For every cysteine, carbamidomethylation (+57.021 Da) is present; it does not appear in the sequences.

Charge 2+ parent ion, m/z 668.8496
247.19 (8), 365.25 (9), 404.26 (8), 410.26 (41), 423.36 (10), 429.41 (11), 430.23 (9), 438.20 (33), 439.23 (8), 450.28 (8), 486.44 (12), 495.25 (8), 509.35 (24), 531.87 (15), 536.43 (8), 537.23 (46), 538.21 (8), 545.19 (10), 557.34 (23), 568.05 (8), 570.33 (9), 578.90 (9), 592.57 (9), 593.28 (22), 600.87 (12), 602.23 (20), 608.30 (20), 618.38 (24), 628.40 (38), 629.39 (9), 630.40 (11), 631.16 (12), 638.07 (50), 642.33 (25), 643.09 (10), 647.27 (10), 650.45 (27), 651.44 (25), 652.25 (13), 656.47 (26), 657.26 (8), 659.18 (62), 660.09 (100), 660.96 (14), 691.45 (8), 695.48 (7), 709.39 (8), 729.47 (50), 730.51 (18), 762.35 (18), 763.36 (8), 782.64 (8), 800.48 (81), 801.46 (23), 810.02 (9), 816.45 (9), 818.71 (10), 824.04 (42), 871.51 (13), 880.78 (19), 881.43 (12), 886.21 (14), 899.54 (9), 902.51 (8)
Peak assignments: y4+ (486.44), y5+ (557.34), y6+ (628.40), y7+ (729.47), y7++ (365.25), y8+ (800.48), y9+ (899.54), y9++ (450.28), y10++ (531.87), b3+ (438.20), b4+ (537.23), b5+ (608.30), b6+ (709.39), b7-H2O+ (762.35), a2+ (247.19), a3+ (410.26), a4+ (509.35), precursor-H2O++ (660.09), b3+ isotope (439.23), b4+ isotope (538.21), y6+ isotope (629.39), y7+ isotope (730.51), y8+ isotope (801.46)
Plausible peptides:
  [Gln->pyro-Glu]-QYYVATAANKPK (confidence 99%)
Modifications: cyclisation to pyroglutamate on the N-terminus
Formula: C62H93N15O18
Error: +1.8 ppm
Bonds covered: 7 of 11
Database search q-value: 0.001
Observed mass: 1335.685 Da

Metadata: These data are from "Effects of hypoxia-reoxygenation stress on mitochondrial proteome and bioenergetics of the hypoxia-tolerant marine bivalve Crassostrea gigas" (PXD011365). The analysed material came from Magallana gigas. The sample: material: gill mitochondria; extract: phosphoprotein-enriched mitochondrial proteins. Protein cleavage by trypsin. The peptide ions were fragmented by CID. Expect fragment mass errors of up to 0.5 m/z.